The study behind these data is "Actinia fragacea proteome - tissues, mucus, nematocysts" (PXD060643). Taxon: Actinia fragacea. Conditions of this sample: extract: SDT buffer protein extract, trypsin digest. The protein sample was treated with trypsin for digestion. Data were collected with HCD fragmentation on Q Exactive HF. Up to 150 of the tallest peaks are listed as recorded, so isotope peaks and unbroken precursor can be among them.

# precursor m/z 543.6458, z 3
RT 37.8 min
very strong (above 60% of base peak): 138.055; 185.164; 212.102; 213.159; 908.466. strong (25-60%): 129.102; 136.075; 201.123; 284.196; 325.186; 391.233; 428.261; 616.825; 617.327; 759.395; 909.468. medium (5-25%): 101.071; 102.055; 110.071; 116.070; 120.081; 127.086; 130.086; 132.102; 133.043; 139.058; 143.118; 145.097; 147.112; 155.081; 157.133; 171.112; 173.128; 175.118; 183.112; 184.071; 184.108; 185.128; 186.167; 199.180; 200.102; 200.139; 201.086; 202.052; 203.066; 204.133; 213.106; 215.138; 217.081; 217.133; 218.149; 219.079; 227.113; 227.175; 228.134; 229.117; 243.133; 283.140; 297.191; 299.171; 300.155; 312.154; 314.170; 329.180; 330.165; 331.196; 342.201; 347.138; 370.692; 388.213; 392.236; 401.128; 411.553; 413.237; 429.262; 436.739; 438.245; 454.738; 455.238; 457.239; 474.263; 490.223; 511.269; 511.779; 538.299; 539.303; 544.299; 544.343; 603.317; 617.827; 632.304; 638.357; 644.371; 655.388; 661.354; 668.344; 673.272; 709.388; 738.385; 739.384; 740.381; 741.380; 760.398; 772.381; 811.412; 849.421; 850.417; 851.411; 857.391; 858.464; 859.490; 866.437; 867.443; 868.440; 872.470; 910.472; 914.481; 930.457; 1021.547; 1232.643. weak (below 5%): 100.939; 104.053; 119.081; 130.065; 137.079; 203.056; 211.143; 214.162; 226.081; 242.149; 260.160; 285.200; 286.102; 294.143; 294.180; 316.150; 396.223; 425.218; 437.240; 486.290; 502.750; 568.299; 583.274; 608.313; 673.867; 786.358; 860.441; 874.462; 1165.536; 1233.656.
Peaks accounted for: 175.118 = y(1) +R | 603.317 = y(5) | 370.692 = y(6)^2 +H | 811.412 = y(7) +A | 908.466 = y(8) +P | 454.738 = y(8)^2 | 1021.547 = y(9) +L | 568.299 = y(10)^2 +N | 1232.643 = y(11) +P | 616.825 = y(11)^2 | 213.159 = b(2) +LV | 284.196 = b(3) +A | 608.313 = y(11)-NH3^2 | 185.164 = a(2) | 325.186 = LPN internal | 396.223 = ALPN internal | 101.071 = immonium Q | 110.071 = immonium H | 186.167 = a(2) iso1 | 214.162 = b(2) iso1 | 285.200 = b(3) iso1 | 455.238 = y(8)^2 iso1 | 617.327 = y(11)^2 iso1 | 617.827 = y(11)^2 iso2 | 909.468 = y(8) iso1 | 910.472 = y(8) iso2 | 1233.656 = y(11) iso1
Best hit: LVALPNLPAHQQTAR
Est. probability: 0.99
Monoisotopic mass: 1627.9158 Da
Precursor mass error: -0.2 ppm
Share of listed intensity explained: 33%
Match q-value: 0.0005
Order taken from the database: L1-V2, Q11-A14
Another precursor seems to contribute: AM(+15.99)QAEFPFK (2+), giving 147.112 = y(1) | 219.079 = b(2) | 294.180 = y(2) | 347.138 = b(3) | 391.233 = y(3) | 538.299 = y(4) | 866.437 = y(7)